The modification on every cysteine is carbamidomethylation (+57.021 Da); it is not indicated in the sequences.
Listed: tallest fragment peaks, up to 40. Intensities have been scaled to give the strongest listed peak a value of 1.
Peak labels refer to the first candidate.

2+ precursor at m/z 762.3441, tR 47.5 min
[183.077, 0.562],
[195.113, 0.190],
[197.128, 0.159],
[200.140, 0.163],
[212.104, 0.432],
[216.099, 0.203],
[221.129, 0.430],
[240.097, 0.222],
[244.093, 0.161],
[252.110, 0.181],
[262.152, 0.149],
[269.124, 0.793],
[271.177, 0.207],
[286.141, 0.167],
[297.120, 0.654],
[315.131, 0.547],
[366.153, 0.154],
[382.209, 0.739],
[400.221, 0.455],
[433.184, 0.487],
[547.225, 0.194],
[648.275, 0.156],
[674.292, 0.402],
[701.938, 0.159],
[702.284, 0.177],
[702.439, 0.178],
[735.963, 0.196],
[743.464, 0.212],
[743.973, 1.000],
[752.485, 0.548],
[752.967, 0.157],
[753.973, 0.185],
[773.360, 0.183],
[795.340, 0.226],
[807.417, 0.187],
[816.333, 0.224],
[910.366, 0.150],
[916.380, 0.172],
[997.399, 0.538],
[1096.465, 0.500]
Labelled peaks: y3 +HNY (433.18), y5 +GG (547.23), y6 +T (648.28), y7 +F (795.34), y8 +D (910.37), y9 +S (997.40), y10 +V (1096.47), b4 (315.13), b2-H2O (183.08), b3-H2O (240.10), b4-H2O (297.12), int(TGG) (216.10), int(GGH) (252.11), int(GGHN) (366.15)
Top candidate: EAGGIVSDFTGGHNY
Estimated probability: 99%
Explained intensity: 37%
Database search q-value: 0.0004
Specificity: one end was not made by the enzyme

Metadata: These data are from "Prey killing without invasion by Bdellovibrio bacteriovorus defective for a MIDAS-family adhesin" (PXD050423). Sample conditions: organism: Escherichia coli prey with Bdellovibrio bacteriovorus predator; strain: B. bacteriovorus HD100 Δbd0875 on E. coli S17-1; material: empty bdelloplasts enriched by Percoll gradient; genotype: predator deletion of bd0875 (MIDAS adhesin). The digest was prepared with trypsin. Spectra from Q Exactive, fragmentation method HCD.